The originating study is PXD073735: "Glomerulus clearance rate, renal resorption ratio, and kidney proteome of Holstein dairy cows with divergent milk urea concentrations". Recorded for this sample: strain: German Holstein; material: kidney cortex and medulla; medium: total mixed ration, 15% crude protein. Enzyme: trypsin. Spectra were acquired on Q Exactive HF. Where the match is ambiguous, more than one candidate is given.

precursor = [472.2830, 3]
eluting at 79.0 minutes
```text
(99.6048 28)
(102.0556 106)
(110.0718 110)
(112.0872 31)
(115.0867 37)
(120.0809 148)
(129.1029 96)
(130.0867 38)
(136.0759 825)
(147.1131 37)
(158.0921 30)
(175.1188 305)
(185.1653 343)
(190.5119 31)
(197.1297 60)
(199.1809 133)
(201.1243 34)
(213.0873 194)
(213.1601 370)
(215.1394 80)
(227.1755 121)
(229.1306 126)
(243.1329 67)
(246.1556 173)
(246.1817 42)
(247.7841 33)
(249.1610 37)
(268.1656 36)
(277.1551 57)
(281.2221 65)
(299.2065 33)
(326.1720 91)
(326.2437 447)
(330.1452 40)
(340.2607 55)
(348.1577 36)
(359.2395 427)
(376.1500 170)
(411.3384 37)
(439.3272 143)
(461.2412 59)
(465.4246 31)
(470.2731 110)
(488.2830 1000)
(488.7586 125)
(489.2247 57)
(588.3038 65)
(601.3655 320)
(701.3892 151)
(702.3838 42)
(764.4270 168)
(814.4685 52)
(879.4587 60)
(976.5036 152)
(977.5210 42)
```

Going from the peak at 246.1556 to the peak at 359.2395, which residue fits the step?
The distance between the peaks is 113.0839, which fits the residue mass of leucine or isoleucine (L/I), 113.0841.

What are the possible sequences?
1) IVILPDYLEIAR, almost certain, 99%

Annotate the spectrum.
imm(E) = 102.06 | imm(R-NH3) = 112.09 | imm(Y) = 136.08 | y1-NH3 = 158.09 | y1 = 175.12 | a2 = 185.17 | int. IL-CO = 199.18 | int. PD = 213.09 | b2 = 213.16 | int. LE-CO = 215.14 | int. IL = 227.18 | y2-NH3 = 229.13 | int. LE = 243.13 | y2 = 246.16 | int. YL-CO = 249.16 | int. YL = 277.16 | int. LPD = 326.17 | b3 = 326.24 | y3 = 359.24 | int. PDY = 376.15 | b4 = 439.33 | y4-H2O = 470.27 | y4 = 488.28 | y8++ = 488.76 | y5 = 601.37 | y6 = 764.43 | b7 = 814.47 | y7 = 879.46 | y8 = 976.50

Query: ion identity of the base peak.
m/z 488.2830: y4, the last 4 residues (EIAR), charge 1+.

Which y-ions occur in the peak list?
y1, y2, y3, y4, y5, y6, y7 and y8.

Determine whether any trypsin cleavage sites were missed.
No.

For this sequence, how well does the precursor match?
The error is +2.8 ppm, given a calculated m/z of 472.2817.